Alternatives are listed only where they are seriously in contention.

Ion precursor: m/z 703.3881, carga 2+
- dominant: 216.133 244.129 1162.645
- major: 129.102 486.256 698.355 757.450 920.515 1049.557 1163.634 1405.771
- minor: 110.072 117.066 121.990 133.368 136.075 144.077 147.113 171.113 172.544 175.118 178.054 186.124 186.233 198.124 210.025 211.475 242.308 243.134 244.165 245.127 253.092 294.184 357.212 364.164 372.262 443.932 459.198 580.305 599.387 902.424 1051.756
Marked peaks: 147.113 = y1 +K, 244.165 = y2 +P, 372.262 = y3 +K, 599.387 = y6 +GLG, 757.450 = y8 +SA, 920.515 = y9 +Y, 1049.557 = y10 +E, 1162.645 = y11 +L, 244.129 = b2 +[Carbamidomethyl]-SV, 357.212 = b3 +L, 486.256 = b4 +E, 129.102 = y1-H2O, 117.066 = a1, 216.133 = a2, 1405.771 = parent, 171.113 = internal GL, 186.124 = internal GK, 243.134 = internal LE, 136.075 = imm Y
Best candidate: [Carbamidomethyl]-SVLEYSAGLGKPK
How sure: 0.60
Precursor neutral mass: 1404.762 Da

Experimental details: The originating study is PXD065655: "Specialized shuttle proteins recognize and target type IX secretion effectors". The biological material was derived from Flavobacterium johnsoniae. Sample conditions: strain: CJ1827 (streptomycin-resistant derivative of ATCC 17061); material: cell lysate; medium: Casitone Yeast Extract (CYE); extract: anti-GFP co-immunoprecipitation after DSSO cross-linking. The peptides result from digestion with trypsin. The peptides were measured on Q Exactive Plus. Fragments with a clear isotope pattern were recalculated as singly charged ions.